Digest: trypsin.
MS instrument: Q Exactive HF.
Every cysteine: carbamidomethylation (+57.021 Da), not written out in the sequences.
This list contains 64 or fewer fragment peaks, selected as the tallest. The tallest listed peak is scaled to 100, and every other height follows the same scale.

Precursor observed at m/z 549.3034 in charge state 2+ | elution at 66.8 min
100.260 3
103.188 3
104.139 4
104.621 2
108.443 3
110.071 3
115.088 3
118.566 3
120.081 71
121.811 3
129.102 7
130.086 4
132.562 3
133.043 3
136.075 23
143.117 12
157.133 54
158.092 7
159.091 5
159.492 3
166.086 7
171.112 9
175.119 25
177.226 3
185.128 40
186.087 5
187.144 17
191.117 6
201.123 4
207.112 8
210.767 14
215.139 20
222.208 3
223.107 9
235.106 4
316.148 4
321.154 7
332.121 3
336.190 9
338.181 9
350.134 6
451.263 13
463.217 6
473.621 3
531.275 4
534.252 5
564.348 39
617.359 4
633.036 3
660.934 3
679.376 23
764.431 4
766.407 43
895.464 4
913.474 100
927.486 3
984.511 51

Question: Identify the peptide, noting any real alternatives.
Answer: {"IAFSDLLYR": "secure"}

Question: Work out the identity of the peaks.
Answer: y7 at 913.474; imm. F at 120.081; a2 at 157.133; y8 at 984.511; y6 at 766.407; b2 at 185.128; y4 at 564.348; y1 at 175.119; imm. Y at 136.075; y5 at 679.376; y3 at 451.263; y2 at 338.181; internal-FS-CO at 207.112; y1-NH3 at 158.092; y2-NH3 at 321.154; internal-FSD at 350.134; internal-FSDL at 463.217; b5 at 534.252; internal-FS at 235.106; y7-H2O at 895.464; internal-SDL at 316.148; internal-FSD-H2O at 332.121

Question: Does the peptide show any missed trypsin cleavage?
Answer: None were missed.

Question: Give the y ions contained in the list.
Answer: y1, y2, y3, y4, y5, y6, y7 and y8.